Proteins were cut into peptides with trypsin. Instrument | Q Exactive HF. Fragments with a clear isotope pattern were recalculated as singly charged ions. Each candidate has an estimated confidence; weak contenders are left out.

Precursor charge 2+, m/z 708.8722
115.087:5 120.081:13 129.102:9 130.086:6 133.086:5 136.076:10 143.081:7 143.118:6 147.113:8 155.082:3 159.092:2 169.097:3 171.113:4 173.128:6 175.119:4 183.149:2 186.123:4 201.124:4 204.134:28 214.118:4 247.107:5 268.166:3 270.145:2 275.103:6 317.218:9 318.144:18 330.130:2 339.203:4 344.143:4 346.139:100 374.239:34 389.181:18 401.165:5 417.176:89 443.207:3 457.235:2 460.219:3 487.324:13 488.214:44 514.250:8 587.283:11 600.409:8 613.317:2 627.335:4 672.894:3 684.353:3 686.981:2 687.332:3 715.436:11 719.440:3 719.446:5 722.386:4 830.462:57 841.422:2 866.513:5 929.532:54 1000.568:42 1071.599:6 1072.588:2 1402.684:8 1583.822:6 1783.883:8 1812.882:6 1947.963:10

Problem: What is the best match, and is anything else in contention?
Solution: (pyro)-QYAAAVDDLLGLGK
Probability correct: 99%

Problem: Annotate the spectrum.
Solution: 115.087 = int(AA-CO), 129.102 = y1-H2O, 130.086 = y1-NH3, 136.076 = Y immonium, 143.081 = int(AA), 143.118 = int(AV-CO), 147.113 = y1, 171.113 = int(AV), 186.123 = y2-H2O, 204.134 = y2, 214.118 = int(AAA), 247.107 = a2, 275.103 = b2, 317.218 = y3, 318.144 = a3, 330.130 = int(VDD), 344.143 = int(DDL), 346.139 = b3, 374.239 = y4, 389.181 = a4, 401.165 = int(AVDD), 417.176 = b4, 460.219 = a5, 487.324 = y5, 488.214 = b5, 587.283 = b6, 600.409 = y6, 715.436 = y7, 830.462 = y8, 929.532 = y9, 1000.568 = y10, 1071.599 = y11